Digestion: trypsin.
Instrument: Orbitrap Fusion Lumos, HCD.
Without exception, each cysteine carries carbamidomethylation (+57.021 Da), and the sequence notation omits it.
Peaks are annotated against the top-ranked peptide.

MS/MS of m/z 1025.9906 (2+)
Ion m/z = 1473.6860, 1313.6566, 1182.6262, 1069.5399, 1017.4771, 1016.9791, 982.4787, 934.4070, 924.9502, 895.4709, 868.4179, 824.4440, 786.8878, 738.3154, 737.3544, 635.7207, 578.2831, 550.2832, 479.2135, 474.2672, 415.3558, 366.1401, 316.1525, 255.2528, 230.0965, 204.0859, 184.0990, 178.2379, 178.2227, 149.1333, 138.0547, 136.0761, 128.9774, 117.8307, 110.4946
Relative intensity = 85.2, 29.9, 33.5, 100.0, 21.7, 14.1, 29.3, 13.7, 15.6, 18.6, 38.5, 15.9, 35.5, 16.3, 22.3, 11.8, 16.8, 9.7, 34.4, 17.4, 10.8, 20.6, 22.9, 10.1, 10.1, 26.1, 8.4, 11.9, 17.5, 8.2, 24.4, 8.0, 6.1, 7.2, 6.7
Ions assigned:
| m/z | ion |
|---|---|
| 474.2672 | y5 |
| 824.4440 | y8 +HNV |
| 895.4709 | y9 +A |
| 1069.5399 | y11 +SS |
| 1182.6262 | y12 +I |
| 1313.6566 | y13 +M |
| 1473.6860 | y14 +C |
| 737.3544 | y14²⁺ |
| 786.8878 | y15²⁺ +V |
| 868.4179 | y16²⁺ +Y |
| 924.9502 | y17²⁺ +I |
| 982.4787 | y18²⁺ +D |
| 316.1525 | b3 +SDI |
| 479.2135 | b4 +Y |
| 578.2831 | b5 +V |
| 738.3154 | b6 +C |
| 1016.9791 | precursor-H2O²⁺ |
| 1017.4771 | precursor-NH3²⁺ |
| 136.0761 | Y immonium |
ID: SDIYVCMISSAHNVAAQGK
Match confidence: 99%
Formula: C86H139N25O29S2
Monoisotopic mass: 2049.9612 Da
Precursor error: +2.7 ppm
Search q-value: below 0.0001
Order not shown by the fragments: H12-V14, A15-K19